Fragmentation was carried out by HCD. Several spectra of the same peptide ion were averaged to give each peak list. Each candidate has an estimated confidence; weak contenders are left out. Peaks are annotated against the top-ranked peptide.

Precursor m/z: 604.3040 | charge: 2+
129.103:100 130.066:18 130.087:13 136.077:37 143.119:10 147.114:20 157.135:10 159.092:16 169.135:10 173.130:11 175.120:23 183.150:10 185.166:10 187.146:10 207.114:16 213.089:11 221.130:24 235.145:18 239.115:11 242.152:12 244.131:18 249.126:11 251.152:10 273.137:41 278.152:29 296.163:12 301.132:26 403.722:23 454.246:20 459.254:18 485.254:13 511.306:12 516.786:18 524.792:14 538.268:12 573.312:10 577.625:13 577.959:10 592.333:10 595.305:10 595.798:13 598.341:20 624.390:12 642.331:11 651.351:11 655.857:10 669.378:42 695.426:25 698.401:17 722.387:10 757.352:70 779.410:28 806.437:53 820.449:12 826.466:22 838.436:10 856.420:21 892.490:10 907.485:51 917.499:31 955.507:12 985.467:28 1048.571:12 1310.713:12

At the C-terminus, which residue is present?
R = arginine.

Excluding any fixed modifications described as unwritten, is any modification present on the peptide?
Nope.

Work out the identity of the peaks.
175.12 -> y1 +R, 485.25 -> y3 +YF, 598.34 -> y4 +I, 669.38 -> y5 +A, 806.44 -> y6 +H, 403.72 -> y6++, 907.49 -> y7 +T, 454.25 -> y7++, 301.13 -> b2 +NW, 273.14 -> a2, 595.31 -> prec-H2O++, 595.80 -> prec-NH3++, 136.08 -> imm Y, 159.09 -> imm W

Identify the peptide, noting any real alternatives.
NWTHAIYFR 99%